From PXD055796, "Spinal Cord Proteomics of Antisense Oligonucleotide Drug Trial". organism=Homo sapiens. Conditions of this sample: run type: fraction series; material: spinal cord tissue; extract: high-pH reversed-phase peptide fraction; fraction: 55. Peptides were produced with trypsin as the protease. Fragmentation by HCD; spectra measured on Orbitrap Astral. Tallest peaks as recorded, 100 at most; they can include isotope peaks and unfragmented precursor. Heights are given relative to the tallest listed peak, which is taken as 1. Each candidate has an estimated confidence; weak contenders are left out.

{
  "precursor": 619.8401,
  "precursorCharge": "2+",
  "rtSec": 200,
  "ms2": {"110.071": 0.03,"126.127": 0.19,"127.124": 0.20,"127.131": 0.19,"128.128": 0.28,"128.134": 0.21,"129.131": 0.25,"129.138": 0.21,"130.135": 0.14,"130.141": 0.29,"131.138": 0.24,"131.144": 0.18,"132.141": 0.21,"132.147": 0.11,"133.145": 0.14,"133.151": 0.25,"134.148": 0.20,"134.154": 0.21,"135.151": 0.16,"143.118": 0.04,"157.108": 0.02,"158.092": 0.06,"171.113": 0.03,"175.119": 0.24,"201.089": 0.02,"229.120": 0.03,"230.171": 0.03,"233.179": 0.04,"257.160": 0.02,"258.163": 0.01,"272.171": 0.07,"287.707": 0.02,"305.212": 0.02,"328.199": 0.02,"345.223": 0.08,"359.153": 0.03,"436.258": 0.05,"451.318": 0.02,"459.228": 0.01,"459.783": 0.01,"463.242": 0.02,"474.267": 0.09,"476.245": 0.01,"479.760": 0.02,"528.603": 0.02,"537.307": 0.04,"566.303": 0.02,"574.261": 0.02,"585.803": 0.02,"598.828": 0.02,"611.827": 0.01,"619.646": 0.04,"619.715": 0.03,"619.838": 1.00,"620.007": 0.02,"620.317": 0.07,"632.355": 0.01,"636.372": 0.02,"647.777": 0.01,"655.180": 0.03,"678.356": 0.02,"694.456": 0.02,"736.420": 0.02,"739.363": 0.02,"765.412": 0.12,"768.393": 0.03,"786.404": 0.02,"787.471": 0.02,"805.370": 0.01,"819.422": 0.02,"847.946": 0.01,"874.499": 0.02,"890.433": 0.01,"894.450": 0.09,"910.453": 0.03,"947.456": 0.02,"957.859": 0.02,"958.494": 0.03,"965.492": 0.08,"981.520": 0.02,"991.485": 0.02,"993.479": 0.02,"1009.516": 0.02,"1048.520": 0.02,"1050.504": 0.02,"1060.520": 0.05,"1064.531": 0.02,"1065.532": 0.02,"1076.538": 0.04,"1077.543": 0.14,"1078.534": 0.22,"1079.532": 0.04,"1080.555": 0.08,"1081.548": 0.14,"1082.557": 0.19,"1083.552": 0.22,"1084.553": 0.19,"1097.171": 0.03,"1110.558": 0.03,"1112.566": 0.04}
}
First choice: [TMTpro]-MTVEEAVR (99%)
Mods: a TMTpro tag on the N-terminus; Elemental formula: C46[13C]7H92N12[15N]2O17S; Calculated mass: 1237.6661 Da; Error: -0.4 ppm; Matched intensity: 68%; Backbone bonds with an ion: 7 of 7; Precursor neutral mass: 1237.666 Da
Fragment annotation: 619.84 precursor(2+); 130.14 tag reporter; 128.13 tag reporter; 133.15 tag reporter; 129.13 tag reporter; 131.14 tag reporter; 175.12 y1; 132.14 tag reporter; 129.14 tag reporter; 134.15 tag reporter; 128.13 tag reporter; 134.15 tag reporter; 127.12 tag reporter; 127.13 tag reporter; 126.13 tag reporter; 131.14 tag reporter; 135.15 tag reporter; 133.15 tag reporter; 130.14 tag reporter; 765.41 b4; 132.15 tag reporter; 474.27 y4; 894.45 b5; 965.49 b6; 345.22 y3; 158.09 y1-NH3; 436.26 b1; 537.31 b2; 229.12 y4-NH3(2+); 305.21 tag ion; 786.40 y7-NH3; 157.11 y1-H2O; 636.37 b3; 328.20 y3-NH3; 257.16 y2-NH3